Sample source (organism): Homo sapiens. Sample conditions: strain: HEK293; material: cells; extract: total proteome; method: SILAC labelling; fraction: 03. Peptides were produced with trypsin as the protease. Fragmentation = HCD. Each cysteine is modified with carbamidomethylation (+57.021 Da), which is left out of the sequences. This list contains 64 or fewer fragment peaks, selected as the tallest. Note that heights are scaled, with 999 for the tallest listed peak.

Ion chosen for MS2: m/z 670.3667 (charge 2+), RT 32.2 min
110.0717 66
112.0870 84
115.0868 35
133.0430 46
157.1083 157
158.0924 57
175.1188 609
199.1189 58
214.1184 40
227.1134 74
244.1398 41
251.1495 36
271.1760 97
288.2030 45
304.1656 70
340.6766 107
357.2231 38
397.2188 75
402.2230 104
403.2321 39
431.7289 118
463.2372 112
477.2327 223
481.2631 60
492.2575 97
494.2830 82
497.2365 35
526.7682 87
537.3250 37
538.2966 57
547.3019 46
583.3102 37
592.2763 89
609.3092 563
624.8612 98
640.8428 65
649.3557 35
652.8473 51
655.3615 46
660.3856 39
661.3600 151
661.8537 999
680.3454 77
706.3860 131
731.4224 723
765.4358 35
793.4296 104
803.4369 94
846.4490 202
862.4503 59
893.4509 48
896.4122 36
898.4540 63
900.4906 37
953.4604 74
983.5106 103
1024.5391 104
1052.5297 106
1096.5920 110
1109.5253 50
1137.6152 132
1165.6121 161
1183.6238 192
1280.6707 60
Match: RSLHDALCVIR
Confidence in the match: toss-up
Lower-ranked matches: RSIHDALCVIR - toss-up
These differ only by I and L, which have the same mass.
Precursor neutral mass: 1338.719 Da
What each peak is (best match):
110.07  immonium H
112.09  immonium R-NH3
133.04  immonium C(cam)
157.11  y1-H2O
158.09  y1-NH3
175.12  y1
227.11  b2-NH3
244.14  b2
251.15  int LH
271.18  y2-NH3
288.20  y2
340.68  b6++
357.22  b3
397.22  b7++
477.23  b8++
492.26  y8++
494.28  b4
526.77  b9++
547.30  y4
583.31  b10++
609.31  b5
660.39  y5
661.36  precursor-H2O++
661.85  precursor-NH3++
680.35  b6
731.42  y6
765.44  a7
793.43  b7
846.45  y7
953.46  b8
983.51  y8
1024.54  a9
1052.53  b9
1096.59  y9
1137.62  a10
1165.61  b10
1183.62  y10